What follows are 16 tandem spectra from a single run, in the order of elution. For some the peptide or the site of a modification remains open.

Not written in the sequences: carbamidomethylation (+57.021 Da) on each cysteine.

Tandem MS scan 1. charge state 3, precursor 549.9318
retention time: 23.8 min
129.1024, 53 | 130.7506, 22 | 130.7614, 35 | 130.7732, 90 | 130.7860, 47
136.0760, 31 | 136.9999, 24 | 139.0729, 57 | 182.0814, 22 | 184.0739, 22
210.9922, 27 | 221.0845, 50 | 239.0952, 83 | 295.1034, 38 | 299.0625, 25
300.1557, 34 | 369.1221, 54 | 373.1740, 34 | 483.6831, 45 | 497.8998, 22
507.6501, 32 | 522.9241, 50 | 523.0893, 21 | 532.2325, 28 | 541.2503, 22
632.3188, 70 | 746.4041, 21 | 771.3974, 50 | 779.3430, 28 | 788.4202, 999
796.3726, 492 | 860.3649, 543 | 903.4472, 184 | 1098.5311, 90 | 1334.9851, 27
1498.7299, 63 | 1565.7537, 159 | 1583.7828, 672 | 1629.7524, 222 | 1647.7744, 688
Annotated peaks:
788.4202  y(7)
903.4472  y(8) +D
373.1740  b(5)^2+
860.3649  b(6) +D
771.3974  y(7)-NH3
796.3726  b(6)-CH4SO
541.2503  b(9)-H2O^2+
1647.7744  p
Putative peptide: [Acetyl]-M[Oxidation]QRRDDPAARMSR (confidence 0.60); or something unlisted (confidence 0.40)

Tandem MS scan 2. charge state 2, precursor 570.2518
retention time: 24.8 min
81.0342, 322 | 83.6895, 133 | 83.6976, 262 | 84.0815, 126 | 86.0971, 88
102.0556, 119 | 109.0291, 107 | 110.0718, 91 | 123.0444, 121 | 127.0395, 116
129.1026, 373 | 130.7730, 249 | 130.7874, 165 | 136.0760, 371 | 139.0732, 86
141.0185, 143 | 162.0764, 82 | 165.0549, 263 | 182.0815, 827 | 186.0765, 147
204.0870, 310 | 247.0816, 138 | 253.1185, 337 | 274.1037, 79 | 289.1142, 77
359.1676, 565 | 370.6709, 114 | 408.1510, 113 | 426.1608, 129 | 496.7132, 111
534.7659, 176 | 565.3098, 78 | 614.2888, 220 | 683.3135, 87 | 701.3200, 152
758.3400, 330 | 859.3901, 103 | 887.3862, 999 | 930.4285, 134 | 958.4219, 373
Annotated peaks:
182.0815  y(1) +Y
253.1185  y(2) +A
359.1676  b(3) +RSD
614.2888  b(6) +PGT
701.3200  b(7) +S
758.3400  b(8) +G
887.3862  b(9) +E
958.4219  b(10) +A
683.3135  b(7)-H2O
370.6709  b(8)-H2O^2+
859.3901  a(9)
930.4285  a(10)
274.1037  internal SGE
102.0556  imm(E)
136.0760  imm(Y)
Putative peptide: RSDPGTSGEAY (confidence 0.99)
Modifications: none; Molecular formula: C46H70N14O20; Calculated mass: 1138.4891 Da; Organism: Homo sapiens; Residues the ladder does not order: R1-D3, P4-T6

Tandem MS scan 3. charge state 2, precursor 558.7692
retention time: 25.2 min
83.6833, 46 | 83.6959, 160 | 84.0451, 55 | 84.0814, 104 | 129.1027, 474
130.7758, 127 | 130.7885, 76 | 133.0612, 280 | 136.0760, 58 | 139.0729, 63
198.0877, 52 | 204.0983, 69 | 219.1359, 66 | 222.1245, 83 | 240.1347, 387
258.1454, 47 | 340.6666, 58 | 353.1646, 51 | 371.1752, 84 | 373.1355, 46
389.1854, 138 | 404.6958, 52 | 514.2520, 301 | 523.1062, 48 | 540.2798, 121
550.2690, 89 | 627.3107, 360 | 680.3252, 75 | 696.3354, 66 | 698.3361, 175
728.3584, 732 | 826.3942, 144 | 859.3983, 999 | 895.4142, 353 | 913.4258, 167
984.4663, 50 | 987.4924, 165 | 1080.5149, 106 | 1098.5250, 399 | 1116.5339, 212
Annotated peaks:
540.2798  y(4)
627.3107  y(5) +S
728.3584  y(6) +T
859.3983  y(7) +M
987.4924  y(8) +K
258.1454  b(2) +EK
389.1854  b(3) +M
240.1347  b(2)-H2O
371.1752  b(3)-H2O
1116.5339  p
84.0451  imm(E-H2O)
84.0814  imm(K-NH3)
136.0760  imm(Y)
Putative peptide: EKMTSTTRY (confidence 0.99)
Modifications: none; Molecular formula: C46H77N13O17S; Calculated mass: 1115.5281 Da; Organism: Homo sapiens; Residues the ladder does not order: T6-Y9

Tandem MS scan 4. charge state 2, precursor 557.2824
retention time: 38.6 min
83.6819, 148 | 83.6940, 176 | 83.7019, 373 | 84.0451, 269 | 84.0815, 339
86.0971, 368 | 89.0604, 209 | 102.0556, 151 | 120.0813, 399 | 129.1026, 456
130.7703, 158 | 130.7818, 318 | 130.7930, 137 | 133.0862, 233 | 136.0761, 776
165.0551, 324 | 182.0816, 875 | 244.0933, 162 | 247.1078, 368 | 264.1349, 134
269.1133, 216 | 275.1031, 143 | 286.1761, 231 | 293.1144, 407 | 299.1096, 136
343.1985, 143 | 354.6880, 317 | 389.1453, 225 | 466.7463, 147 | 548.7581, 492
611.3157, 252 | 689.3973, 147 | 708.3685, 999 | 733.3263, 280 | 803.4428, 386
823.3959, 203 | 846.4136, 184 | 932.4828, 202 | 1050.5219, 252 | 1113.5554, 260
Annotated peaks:
182.0816  y(1) +Y
689.3973  b(6)
803.4428  b(7) +N
932.4828  b(8) +E
466.7463  b(8)^2+
293.1144  y(2)-H2O
1113.5554  p
84.0451  imm(E-H2O)
84.0815  imm(K-NH3)
102.0556  imm(E)
120.0813  imm(F)
136.0761  imm(Y)
Putative peptide: KKGEFVNEY (confidence 0.90)
Modifications: none; Molecular formula: C51H76N12O16; Calculated mass: 1112.5502 Da; Residues the ladder does not order: K1-V6

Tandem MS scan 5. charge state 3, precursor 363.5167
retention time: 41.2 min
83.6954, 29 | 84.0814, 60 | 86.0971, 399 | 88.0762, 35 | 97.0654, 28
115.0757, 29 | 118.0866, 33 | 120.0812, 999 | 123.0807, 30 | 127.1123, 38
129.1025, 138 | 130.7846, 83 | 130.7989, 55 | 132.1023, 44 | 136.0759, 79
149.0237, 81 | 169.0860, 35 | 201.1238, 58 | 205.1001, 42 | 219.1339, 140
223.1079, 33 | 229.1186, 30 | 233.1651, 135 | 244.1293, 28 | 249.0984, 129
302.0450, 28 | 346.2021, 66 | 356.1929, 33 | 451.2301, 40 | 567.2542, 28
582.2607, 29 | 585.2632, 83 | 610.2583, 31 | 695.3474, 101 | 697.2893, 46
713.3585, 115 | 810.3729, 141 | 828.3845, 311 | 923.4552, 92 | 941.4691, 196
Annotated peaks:
132.1023  y(1) +L
219.1339  y(2) +S
356.1929  y(3) +H
585.2632  y(5) +ND
713.3585  y(6) +K
828.3845  y(7) +D
941.4691  y(8) +L
201.1238  y(2)-H2O
567.2542  y(5)-H2O
695.3474  y(6)-H2O
810.3729  y(7)-H2O
923.4552  y(8)-H2O
244.1293  b(4)-NH3^2+
233.1651  a(2)
229.1186  internal LD
84.0814  imm(K-NH3)
86.0971  imm(L/I)
120.0812  imm(F)
Putative peptide: FLDKNDHSL (confidence 0.99)
Modifications: none; Molecular formula: C48H73N13O16; Calculated mass: 1087.5298 Da; Organism: Homo sapiens; Residues the ladder does not order: N5-D6

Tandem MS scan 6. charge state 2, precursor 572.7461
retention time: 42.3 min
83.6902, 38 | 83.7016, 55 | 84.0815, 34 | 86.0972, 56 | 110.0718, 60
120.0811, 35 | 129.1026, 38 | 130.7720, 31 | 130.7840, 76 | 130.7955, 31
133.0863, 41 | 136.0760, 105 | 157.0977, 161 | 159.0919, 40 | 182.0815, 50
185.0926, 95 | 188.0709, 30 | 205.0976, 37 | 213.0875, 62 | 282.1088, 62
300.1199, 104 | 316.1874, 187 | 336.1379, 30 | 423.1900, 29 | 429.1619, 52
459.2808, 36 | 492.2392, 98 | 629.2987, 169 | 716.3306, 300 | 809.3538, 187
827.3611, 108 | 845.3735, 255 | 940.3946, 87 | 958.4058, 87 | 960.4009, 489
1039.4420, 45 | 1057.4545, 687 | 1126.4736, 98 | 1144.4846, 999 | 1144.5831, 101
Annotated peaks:
205.0976  y(1) +W
336.1379  y(2) +M
492.2392  y(3) +R
629.2987  y(4) +H
716.3306  y(5) +S
845.3735  y(6) +E
423.1900  y(6)^2+
960.4009  y(7) +D
1057.4545  y(8) +P
185.0926  b(2) +SP
300.1199  b(3) +D
429.1619  b(4) +E
809.3538  b(7) +SHR
940.3946  b(8) +M
827.3611  y(6)-H2O
1039.4420  y(8)-H2O
282.1088  b(3)-H2O
157.0977  a(2)
1144.4846  p
213.0875  internal PD
110.0718  imm(H)
159.0919  imm(W)
Putative peptide: SPDESHRMW (confidence 0.99)
Modifications: none; Molecular formula: C48H69N15O16S; Calculated mass: 1143.4767 Da; Organism: Homo sapiens; Residues the ladder does not order: none

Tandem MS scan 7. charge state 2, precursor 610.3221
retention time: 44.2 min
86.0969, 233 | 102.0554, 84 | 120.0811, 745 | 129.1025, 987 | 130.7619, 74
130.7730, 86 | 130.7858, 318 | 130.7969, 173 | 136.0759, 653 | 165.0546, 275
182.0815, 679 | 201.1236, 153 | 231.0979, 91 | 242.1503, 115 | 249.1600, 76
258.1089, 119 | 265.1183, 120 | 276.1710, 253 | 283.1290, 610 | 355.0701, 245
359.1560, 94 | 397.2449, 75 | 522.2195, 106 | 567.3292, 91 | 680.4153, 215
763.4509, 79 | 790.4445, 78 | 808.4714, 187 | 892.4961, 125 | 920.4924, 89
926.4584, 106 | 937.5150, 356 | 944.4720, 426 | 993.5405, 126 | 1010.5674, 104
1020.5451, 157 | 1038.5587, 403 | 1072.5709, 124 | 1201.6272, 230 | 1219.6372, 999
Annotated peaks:
182.0815  y(1) +Y
283.1290  y(2) +T
944.4720  y(7)
1072.5709  y(8) +K
276.1710  b(2) +FK
567.3292  b(4) +KY
680.4153  b(5) +L
808.4714  b(6) +Q
937.5150  b(7) +E
1038.5587  b(8) +T
265.1183  y(2)-H2O
522.2195  y(4)-H2O
926.4584  y(7)-H2O
920.4924  b(7)-NH3
1020.5451  b(8)-H2O
1010.5674  a(8)
1219.6372  p
231.0979  internal ET
242.1503  internal LQ
258.1089  internal QE
359.1560  internal QET
86.0969  imm(L/I)
102.0554  imm(E)
120.0811  imm(F)
136.0759  imm(Y)
Putative peptide: FKKYLQETY (confidence 0.99)
Modifications: none; Molecular formula: C59H86N12O16; Calculated mass: 1218.6285 Da; Organism: Homo sapiens; Residues the ladder does not order: K3-Y4

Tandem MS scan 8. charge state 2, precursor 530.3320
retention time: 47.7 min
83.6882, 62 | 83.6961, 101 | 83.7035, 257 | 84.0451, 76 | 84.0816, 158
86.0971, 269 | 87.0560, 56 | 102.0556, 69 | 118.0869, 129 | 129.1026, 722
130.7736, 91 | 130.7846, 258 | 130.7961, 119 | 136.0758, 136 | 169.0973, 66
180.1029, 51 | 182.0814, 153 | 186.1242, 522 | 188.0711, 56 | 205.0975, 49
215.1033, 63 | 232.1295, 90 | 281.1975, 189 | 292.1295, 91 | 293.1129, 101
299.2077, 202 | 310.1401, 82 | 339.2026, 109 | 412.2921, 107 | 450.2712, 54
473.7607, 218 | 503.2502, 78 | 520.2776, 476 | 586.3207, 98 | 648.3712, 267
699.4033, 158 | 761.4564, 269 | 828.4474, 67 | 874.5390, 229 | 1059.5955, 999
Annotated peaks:
182.0814  y(1) +Y
310.1401  y(2) +Q
520.2776  y(4) +PL
648.3712  y(5) +K
761.4564  y(6) +I
874.5390  y(7) +I
186.1242  b(2) +GK
299.2077  b(3) +I
412.2921  b(4) +I
292.1295  y(2)-H2O
293.1129  y(2)-NH3
503.2502  y(4)-NH3
169.0973  b(2)-NH3
281.1975  b(3)-H2O
339.2026  internal PLQ
84.0451  imm(Q-NH3)
84.0816  imm(K-NH3)
86.0971  imm(L/I)
136.0758  imm(Y)
Putative peptide: GKIIKPLQY (confidence 0.99)
Modifications: none; Molecular formula: C51H86N12O12; Calculated mass: 1058.6488 Da; Organism: Homo sapiens; Residues the ladder does not order: G1-K2, P6-L7

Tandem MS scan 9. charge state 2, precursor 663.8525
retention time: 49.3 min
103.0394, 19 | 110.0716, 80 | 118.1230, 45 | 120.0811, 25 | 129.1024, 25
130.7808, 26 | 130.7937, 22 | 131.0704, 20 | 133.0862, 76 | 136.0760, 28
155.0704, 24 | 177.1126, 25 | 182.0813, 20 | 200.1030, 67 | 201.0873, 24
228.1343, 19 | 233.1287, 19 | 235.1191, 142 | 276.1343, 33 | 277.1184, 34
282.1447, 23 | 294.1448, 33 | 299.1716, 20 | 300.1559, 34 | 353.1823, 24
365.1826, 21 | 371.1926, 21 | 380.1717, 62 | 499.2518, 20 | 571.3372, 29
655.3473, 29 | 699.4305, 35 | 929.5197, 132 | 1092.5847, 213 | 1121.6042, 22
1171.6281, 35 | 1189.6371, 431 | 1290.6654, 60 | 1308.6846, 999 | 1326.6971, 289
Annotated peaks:
571.3372  y(4)
699.4305  y(5) +K
929.5197  y(7) +TE
1092.5847  y(8) +Y
1189.6371  y(9) +P
235.1191  b(2) +HP
1171.6281  y(9)-H2O
380.1717  b(3)-H2O
1326.6971  p
110.0716  imm(H)
136.0760  imm(Y)
Putative peptide: HPYTEKPRLW (confidence 0.99)
Modifications: none; Molecular formula: C63H91N17O15; Calculated mass: 1325.6881 Da; Organism: Homo sapiens; Residues the ladder does not order: T4-E5, P7-W10

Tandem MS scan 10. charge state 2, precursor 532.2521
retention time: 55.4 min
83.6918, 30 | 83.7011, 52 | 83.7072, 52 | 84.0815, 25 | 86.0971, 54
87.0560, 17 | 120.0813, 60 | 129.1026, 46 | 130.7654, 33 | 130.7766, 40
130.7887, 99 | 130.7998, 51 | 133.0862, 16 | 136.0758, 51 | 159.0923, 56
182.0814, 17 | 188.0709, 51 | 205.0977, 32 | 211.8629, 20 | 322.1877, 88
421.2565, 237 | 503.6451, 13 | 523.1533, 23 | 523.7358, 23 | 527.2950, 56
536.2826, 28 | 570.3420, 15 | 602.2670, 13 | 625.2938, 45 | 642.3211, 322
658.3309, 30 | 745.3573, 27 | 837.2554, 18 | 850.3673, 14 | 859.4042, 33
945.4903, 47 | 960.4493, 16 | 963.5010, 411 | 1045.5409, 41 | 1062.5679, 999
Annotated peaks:
205.0977  y(1) +W
658.3309  b(6)
745.3573  b(7) +S
859.4042  b(8) +N
523.7358  p-NH3^2+
87.0560  imm(N)
120.0813  imm(F)
159.0923  imm(W)
Putative peptide: RPFGAESNW (confidence 0.90)
Modifications: none; Molecular formula: C48H66N14O14; Calculated mass: 1062.4883 Da; Organism: Homo sapiens; Residues the ladder does not order: R1-E6
Probably co-isolated: RLAADDFRV, 2+, precursor 531.79. Ions: y(3) 421.2565, b(5) 527.2950, y(4) 536.2826, b(6) 642.3211, b(8) 945.4903

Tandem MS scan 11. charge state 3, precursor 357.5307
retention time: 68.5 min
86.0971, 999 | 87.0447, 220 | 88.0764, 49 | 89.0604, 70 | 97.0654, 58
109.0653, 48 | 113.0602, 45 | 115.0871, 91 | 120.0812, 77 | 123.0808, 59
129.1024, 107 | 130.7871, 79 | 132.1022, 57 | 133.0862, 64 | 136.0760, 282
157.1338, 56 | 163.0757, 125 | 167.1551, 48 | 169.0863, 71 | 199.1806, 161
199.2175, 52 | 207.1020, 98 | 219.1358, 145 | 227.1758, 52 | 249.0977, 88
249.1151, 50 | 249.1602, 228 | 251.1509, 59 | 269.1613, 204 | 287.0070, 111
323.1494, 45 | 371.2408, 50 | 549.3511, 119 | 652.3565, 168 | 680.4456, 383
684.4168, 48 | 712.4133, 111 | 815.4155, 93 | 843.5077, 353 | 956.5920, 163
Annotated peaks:
652.3565  y(5)
815.4155  y(6) +Y
115.0871  a(2)
86.0971  imm(L/I)
120.0812  imm(F)
136.0760  imm(Y)
Putative peptide: AAIYHVLHF (confidence 0.60); or something unlisted (confidence 0.40)

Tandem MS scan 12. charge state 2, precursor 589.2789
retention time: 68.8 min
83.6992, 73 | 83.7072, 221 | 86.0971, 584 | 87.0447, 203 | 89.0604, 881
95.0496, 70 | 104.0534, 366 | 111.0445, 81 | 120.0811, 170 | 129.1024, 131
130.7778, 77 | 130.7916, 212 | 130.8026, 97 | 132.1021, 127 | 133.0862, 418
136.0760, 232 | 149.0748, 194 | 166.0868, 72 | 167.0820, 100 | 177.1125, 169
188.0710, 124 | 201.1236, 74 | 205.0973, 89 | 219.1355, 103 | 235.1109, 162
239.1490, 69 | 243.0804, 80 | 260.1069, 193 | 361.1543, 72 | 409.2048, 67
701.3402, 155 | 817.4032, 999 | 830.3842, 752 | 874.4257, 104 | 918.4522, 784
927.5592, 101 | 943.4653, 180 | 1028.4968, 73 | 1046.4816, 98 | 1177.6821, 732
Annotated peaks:
205.0973  y(1) +W
817.4032  y(6)
409.2048  y(6)^2+
918.4522  y(7) +T
260.1069  b(2) +MQ
361.1543  b(3) +T
1028.4968  y(8)-H2O
243.0804  b(2)-NH3
104.0534  imm(M)
Putative peptide: MQTPVRMEW (confidence 0.90)
Modifications: none; Molecular formula: C51H80N14O14S2; Calculated mass: 1176.5420 Da; Organism: Homo sapiens; Residues the ladder does not order: M1-Q2, P4-E8

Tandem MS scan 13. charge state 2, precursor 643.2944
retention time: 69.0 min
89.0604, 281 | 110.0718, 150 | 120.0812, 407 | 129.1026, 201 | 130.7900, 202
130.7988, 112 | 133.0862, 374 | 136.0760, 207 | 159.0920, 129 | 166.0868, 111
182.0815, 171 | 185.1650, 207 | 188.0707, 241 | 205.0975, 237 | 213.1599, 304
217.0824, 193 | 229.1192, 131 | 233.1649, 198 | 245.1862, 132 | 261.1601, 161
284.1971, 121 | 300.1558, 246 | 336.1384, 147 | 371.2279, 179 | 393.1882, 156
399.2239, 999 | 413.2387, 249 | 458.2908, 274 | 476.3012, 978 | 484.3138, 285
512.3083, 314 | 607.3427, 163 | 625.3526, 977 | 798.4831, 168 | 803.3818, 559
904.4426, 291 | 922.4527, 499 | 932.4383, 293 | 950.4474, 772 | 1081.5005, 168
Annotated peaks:
205.0975  y(1) +W
336.1384  y(2) +M
803.3818  b(8)
950.4474  b(9) +F
1081.5005  b(10) +M
393.1882  b(8)-H2O^2+
932.4383  b(9)-H2O
922.4527  a(9)
110.0718  imm(H)
120.0812  imm(F)
159.0920  imm(W)
Putative peptide: EALHASHGFMW (confidence 0.90)
Modifications: none; Molecular formula: C59H80N16O15S; Calculated mass: 1284.5710 Da; Organism: Homo sapiens; Residues the ladder does not order: E1-G8

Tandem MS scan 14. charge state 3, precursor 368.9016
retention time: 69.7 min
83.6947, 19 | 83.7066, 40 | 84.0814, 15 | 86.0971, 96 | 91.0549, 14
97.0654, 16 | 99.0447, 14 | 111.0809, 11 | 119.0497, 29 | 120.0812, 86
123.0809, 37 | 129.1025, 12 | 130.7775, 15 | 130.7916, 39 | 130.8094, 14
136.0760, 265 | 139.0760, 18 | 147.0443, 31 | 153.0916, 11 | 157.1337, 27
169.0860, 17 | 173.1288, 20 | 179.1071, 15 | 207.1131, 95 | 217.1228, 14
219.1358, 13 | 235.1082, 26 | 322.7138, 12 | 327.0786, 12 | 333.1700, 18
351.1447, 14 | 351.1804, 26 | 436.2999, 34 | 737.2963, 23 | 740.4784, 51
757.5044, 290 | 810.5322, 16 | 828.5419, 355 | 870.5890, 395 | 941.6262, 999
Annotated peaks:
757.5044  y(6)
870.5890  y(7) +I
941.6262  y(8) +A
235.1082  b(2) +YA
740.4784  y(6)-NH3
207.1131  a(2)
86.0971  imm(L/I)
136.0760  imm(Y)
Putative peptide: YAITRVLRL (confidence 0.85); or SFLLRRLVT (confidence 0.10)
Different peptides fit this precursor.
Modifications: none; Molecular formula: C51H89N15O12; Calculated mass: 1103.6815 Da; Organism: Homo sapiens; Residues the ladder does not order: T4-L9

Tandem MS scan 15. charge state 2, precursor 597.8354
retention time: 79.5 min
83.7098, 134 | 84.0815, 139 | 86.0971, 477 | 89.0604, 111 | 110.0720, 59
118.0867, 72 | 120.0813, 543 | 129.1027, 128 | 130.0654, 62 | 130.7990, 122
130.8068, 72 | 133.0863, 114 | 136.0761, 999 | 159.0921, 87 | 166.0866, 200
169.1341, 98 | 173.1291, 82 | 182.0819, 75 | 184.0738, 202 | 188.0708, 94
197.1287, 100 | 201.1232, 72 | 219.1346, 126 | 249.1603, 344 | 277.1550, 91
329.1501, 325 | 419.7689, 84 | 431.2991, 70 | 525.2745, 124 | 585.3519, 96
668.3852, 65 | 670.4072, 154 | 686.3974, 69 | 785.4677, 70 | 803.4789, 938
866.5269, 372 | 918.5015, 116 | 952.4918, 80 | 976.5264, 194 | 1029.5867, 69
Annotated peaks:
166.0866  y(1) +F
329.1501  y(2) +Y
525.2745  y(4) +PV
670.4072  b(5)
866.5269  b(7) +PV
1029.5867  b(8) +Y
169.1341  internal PV-CO
197.1287  internal PV
84.0815  imm(K-NH3)
86.0971  imm(L/I)
120.0813  imm(F)
136.0761  imm(Y)
159.0921  imm(W)
Putative peptide: KKWNLPVYF (confidence 0.90)
Modifications: none; Molecular formula: C61H87N13O12; Calculated mass: 1193.6597 Da; Organism: Homo sapiens; Residues the ladder does not order: K1-L5, P6-V7

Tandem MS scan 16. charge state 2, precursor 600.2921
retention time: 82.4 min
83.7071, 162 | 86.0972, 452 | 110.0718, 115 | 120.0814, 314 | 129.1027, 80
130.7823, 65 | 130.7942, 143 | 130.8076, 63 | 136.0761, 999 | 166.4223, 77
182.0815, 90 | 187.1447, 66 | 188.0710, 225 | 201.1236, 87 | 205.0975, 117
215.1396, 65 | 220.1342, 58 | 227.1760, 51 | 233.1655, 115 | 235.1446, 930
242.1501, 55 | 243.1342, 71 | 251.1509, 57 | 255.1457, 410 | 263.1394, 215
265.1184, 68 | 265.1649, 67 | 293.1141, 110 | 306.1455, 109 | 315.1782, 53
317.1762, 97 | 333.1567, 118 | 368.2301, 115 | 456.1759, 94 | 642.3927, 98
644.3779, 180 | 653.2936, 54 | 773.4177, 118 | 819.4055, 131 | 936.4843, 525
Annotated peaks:
205.0975  y(1) +W
306.1455  y(2) +T
653.2936  y(5) +PSY
333.1567  b(3) +NAF
86.0972  imm(L/I)
120.0814  imm(F)
136.0761  imm(Y)
Putative peptide: NAFLTPSYTW (confidence 0.90)
Modifications: none; Molecular formula: C58H78N12O16; Calculated mass: 1198.5659 Da; Organism: Homo sapiens; Residues the ladder does not order: N1-F3, L4-T5, P6-Y8

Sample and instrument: Source organism: Homo sapiens. The study profiles MHC class I-presented peptides of human induced pluripotent stem cells to find pluripotency-associated peptides that could serve as shared tumor-specific antigens. Three iPSC lines were analysed either untreated or after interferon gamma treatment to raise MHC-I levels, each in two technical injections. Conditions of this sample: strain: Fibro-iPSC; material: cells; treatment: interferon gamma; dose: 40 ng/mL; time: 72 hours; extract: MHC class I immunoprecipitation (W6/32). Note that the peptides were measured with no protease digestion. Instrument: Q Exactive HF.